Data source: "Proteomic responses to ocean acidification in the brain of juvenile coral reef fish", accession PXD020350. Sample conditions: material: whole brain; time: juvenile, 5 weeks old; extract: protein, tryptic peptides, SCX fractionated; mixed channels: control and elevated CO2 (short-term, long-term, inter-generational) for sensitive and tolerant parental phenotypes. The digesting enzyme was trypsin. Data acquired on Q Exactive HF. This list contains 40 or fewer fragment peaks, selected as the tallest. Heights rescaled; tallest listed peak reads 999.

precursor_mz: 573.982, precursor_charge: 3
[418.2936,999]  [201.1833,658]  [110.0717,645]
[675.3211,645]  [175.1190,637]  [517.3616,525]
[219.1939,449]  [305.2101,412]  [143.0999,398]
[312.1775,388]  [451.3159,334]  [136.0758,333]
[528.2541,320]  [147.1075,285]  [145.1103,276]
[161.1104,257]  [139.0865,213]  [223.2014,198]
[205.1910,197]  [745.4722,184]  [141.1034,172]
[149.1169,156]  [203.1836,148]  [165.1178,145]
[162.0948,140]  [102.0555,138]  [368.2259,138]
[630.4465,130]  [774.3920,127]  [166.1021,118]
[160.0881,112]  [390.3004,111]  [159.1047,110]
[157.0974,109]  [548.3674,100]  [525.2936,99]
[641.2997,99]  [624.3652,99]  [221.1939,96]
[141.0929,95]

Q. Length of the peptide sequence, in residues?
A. 12 residues in total.

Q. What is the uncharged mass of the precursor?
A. Mass (neutral) 1718.924 Da, computed as (m/z − 1.00728) × 3.

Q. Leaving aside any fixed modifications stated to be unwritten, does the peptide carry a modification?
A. Yes, the following: an iTRAQ 8-plex tag on the N-terminus.

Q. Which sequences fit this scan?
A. (+304.21)-IVLDNSVFSEHR
Chance of being right: 0.99

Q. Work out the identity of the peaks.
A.
ion	m/z
imm. E	102.0555
imm. H	110.0717
y1+	175.1190
cleaved tag	305.2101
y2+	312.1775
a1+	390.3004
b1+	418.2936
b2+	517.3616
y4+	528.2541
b3+	630.4465
y5+	675.3211
b4+	745.4722
y6+	774.3920

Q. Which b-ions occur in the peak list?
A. b1, b2, b3 and b4.

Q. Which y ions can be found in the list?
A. y1, y2, y4, y5 and y6.

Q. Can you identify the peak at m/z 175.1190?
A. mz=175.1190; ion=y1+; description=the last residue (R), charge 1+